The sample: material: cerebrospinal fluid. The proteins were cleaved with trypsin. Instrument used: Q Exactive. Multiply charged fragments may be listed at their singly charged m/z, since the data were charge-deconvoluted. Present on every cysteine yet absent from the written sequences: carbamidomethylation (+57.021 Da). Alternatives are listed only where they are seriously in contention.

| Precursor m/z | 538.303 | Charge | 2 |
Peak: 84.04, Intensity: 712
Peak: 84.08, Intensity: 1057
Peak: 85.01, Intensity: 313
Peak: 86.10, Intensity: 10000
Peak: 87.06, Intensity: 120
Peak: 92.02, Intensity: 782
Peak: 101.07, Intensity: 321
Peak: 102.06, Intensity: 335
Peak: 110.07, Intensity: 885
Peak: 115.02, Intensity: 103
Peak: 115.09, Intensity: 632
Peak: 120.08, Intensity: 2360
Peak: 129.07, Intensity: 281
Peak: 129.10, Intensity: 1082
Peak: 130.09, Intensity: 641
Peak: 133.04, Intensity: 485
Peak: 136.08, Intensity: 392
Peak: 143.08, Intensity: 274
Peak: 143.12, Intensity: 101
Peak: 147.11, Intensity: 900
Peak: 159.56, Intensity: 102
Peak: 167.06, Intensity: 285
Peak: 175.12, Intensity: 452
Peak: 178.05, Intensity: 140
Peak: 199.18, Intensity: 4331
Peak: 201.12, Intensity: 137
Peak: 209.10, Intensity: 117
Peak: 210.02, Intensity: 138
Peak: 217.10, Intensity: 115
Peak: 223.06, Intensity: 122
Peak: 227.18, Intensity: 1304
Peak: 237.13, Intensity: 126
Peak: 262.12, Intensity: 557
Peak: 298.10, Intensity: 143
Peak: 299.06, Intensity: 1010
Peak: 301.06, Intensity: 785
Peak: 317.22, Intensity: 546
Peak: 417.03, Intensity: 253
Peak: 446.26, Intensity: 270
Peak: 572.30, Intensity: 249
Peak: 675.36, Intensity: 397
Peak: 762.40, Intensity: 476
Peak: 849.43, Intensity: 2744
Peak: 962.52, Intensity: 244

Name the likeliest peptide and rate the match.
{"LLSSGTAEGLK": "99%"}

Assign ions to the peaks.
147.11: y1
317.22: y3
446.26: y4
675.36: y7
762.40: y8
849.43: y9
962.52: y10
227.18: b2
129.10: y1-18
130.09: y1-17
199.18: a2
201.12: int. LS
84.04: imm. E-18
84.08: imm. K-17
86.10: imm. L/I
102.06: imm. E

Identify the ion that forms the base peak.
For m/z 86.10, the assignment is imm. L/I: the immonium ion of leucine or isoleucine.